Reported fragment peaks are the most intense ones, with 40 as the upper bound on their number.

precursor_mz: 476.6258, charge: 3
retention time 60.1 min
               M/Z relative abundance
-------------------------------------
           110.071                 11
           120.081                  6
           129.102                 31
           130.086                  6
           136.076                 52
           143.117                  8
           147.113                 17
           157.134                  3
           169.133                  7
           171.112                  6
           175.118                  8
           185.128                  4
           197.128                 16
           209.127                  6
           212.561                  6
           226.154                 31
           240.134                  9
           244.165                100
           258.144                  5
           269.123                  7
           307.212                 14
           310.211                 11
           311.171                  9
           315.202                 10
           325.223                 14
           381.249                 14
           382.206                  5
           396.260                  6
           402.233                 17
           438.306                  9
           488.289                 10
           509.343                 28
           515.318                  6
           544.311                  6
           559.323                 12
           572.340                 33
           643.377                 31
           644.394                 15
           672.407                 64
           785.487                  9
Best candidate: KPVIAYIAGLSAPK - 0.99
Molecular formula: C68H114N16O17 | Calculated mass: 1426.8548 Da | Precursor error: +0.5 ppm | Explained intensity: 86% | Bond coverage: 12 of 13 | Neutral mass: 1426.856 Da
Annotated peaks: y1 +K at 147.113; y2 +P at 244.165; y3 +A at 315.202; y4 +S at 402.233; y5 +L at 515.318; y6 +G at 572.340; y7 +A at 643.377; b2 +KP at 226.154; b3 +V at 325.223; b4 +I at 438.306; b5 +A at 509.343; b6 +Y at 672.407; b7 +I at 785.487; y1-H2O at 129.102; y1-NH3 at 130.086; b2-NH3 at 209.127; b3-H2O at 307.212; internal-GL-CO at 143.117; internal-IA-CO at 157.134; internal-PV-CO at 169.133; internal-GL at 171.112; internal-IA at 185.128; internal-PV at 197.128; internal-GLS-H2O at 240.134; internal-GLS at 258.144; internal-PVI at 310.211; internal-PVIA at 381.249; internal-PVIAY at 544.311; imm(Y) at 136.076

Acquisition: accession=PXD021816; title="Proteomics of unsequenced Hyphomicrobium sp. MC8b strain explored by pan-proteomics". Source species: Hyphomicrobium sp. MC8b. Recorded for this sample: strain: MC8b; material: cells; medium: mineral minimal medium; time: exponential phase; genome: PRJEB40967. Proteolytic enzyme: trypsin. Which instrument? Q Exactive HF.